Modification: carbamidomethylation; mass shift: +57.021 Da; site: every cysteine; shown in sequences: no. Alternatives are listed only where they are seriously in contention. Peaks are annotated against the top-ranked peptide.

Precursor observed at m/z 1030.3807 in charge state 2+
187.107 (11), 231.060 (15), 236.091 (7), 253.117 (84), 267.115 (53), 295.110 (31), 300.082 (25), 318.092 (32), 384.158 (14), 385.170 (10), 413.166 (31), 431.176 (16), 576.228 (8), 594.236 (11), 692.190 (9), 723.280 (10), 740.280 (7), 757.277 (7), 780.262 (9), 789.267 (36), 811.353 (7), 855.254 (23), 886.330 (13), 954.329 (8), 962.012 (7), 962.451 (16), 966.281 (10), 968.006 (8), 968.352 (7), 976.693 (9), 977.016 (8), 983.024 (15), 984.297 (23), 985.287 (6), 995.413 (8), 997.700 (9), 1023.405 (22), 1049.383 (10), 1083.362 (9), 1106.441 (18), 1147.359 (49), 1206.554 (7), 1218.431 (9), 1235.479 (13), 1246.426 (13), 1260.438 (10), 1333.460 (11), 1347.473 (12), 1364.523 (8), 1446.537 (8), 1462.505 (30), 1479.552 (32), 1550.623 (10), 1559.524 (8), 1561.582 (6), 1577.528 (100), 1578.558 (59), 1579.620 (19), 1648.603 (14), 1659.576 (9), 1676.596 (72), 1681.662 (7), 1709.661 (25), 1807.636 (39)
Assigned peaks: 253.117 = y2, 384.158 = y3, 231.060 = b2, 318.092 = b3, 431.176 = b4, 594.236 = b5, 723.280 = b6, 1023.405 = b8, 1333.460 = b10, 1462.505 = b11, 1577.528 = b12, 789.267 = b12^2, 1676.596 = b13, 1807.636 = b14, 300.082 = b3-H2O, 413.166 = b4-H2O, 576.228 = b5-H2O, 1106.441 = b9-H3PO4, 1235.479 = b10-H3PO4, 1364.523 = b11-H3PO4, 1479.552 = b12-H3PO4, 1559.524 = b12-H2O, 740.280 = b12-H3PO4^2, 780.262 = b12-H2O^2, 1709.661 = b14-H3PO4, 995.413 = a8, 1648.603 = a13, 267.115 = int. MY-CO, 295.110 = int. MY, 1578.558 = b12 M+1
Match: DDSLYEYHT(ph)EEDVMYA (99%)
Modified residues: phosphorylation on T9 | Molecular formula: C86H119N18O37PS | Calculated monoisotopic mass: 2058.7442 Da | Precursor mass error: +1.3 ppm | Share of listed intensity explained: 68% | Backbone bonds with an ion: 11 of 15 | Precursor neutral mass: 2058.747 Da

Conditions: The study covers Saccharomyces cerevisiae and Homo sapiens. Conditions of this sample: extract: phosphopeptides (Fe(III)-IMAC enrichment). What were the spectra measured on? Orbitrap Fusion Lumos.